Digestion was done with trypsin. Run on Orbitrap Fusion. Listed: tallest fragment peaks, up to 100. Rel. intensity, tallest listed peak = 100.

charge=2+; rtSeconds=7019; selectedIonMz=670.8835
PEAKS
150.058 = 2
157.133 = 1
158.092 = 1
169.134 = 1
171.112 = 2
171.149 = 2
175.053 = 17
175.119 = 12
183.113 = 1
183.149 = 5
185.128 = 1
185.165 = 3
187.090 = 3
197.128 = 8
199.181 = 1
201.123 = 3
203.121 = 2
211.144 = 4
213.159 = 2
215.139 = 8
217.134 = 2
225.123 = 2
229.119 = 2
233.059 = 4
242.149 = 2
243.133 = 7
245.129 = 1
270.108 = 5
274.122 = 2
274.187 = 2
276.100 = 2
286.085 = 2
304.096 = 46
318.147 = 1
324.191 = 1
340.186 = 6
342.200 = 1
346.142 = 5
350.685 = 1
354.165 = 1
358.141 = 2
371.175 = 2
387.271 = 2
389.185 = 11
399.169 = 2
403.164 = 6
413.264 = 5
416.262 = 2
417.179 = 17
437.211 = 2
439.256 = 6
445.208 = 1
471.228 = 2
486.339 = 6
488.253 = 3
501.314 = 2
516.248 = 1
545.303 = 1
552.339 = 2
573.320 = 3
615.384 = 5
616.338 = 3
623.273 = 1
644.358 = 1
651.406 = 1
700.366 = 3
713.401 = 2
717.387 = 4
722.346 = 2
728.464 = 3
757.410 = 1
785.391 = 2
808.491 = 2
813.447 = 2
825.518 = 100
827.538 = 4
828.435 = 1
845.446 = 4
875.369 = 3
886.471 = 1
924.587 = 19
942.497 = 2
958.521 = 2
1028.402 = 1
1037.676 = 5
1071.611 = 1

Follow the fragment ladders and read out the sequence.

Charge 2+ and m/z 670.8835 put the neutral mass of the precursor at 1339.752 Da.

The y-ion series, read from the C-terminus, with a start of 19.018 (water plus a proton):
y1 175.119: +156.101 = R
y2 274.187: +99.068 = V
y3 387.271: +113.084 = L/I
y4 486.339: +99.068 = V
y5 615.384: +129.045 = E
y6 728.464: +113.080 = L/I
y7 825.518: +97.054 = P
y8 924.587: +99.069 = V
y9 1037.676: +113.089 = L/I
Intact peptide (MH+) less the final y ion: 303.08 = a gap of unknown composition

b series, read from the N-terminus, beginning at a proton (1.007):
b2 175.053: +174.046 = tentatively S + S
b3 304.096: +129.043 = E
b4 417.179: +113.083 = L/I
b5 516.248: +99.069 = V

Sequence with mass gaps: [174.046 Da]ELVPLEVLVR. Mass does not tell L from I, so L stands for either.

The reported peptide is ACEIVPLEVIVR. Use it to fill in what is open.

- AC: calculated 174.046, observed 174.046
The whole peptide comes to 1339.753 Da, against 1339.752 measured.

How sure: 99%
Interpreted peaks: 175.119 y1 | 274.187 y2 | 387.271 y3 | 486.339 y4 | 615.384 y5 | 728.464 y6 | 825.518 y7 | 413.264 y7^2 | 924.587 y8 | 1037.676 y9 | 175.053 b2 | 304.096 b3 | 417.179 b4 | 516.248 b5 | 158.092 y1-17 | 808.491 y7-17 | 286.085 b3-18 | 399.169 b4-18 | 276.100 a3 | 389.185 a4 | 488.253 a5 | 169.134 internal-VP-28 | 183.149 internal-PL-28 | 185.165 internal-IV-28 | 197.128 internal-VP | 201.123 internal-EV-28 | 211.144 internal-PL | 213.159 internal-IV | 215.139 internal-EI-28 | 225.123 internal-EI-18 | 229.119 internal-EV | 233.059 internal-CE | 243.133 internal-EI | 324.191 internal-EIV-18 | 340.186 internal-PLE | 342.200 internal-EIV | 346.142 internal-CEI | 439.256 internal-EIVP | 445.208 internal-CEIV | 552.339 internal-PLEVI | 651.406 internal-PLEVIV